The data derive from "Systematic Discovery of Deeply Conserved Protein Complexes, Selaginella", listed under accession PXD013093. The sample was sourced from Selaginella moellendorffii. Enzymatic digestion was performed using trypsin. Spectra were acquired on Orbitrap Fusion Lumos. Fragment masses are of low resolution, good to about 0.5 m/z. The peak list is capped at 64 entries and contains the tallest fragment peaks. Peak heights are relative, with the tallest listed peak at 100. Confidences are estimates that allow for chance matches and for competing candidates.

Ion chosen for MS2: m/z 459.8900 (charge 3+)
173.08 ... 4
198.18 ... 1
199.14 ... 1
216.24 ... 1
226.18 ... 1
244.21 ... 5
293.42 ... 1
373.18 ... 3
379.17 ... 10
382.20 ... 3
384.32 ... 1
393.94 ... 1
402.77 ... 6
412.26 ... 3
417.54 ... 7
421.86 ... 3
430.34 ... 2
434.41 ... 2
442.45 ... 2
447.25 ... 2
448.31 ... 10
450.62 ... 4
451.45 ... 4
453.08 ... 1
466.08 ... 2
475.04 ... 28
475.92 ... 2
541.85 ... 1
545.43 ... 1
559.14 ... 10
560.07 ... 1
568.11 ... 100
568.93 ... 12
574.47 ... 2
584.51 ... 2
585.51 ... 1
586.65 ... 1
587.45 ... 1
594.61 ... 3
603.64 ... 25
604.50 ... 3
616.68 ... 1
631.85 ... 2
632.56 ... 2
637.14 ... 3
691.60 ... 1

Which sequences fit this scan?
DGAWDALVHEHK (confident)

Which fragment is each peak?
y9(2+) (568.11), y8(2+) (475.04), y10(2+) (603.64), y9-18(2+) (559.14), y9(3+) (379.17), y7(2+) (417.54), b3 (244.21), b2 (173.08), b4-18 (412.26), b4 (430.34), y11(2+) (631.85)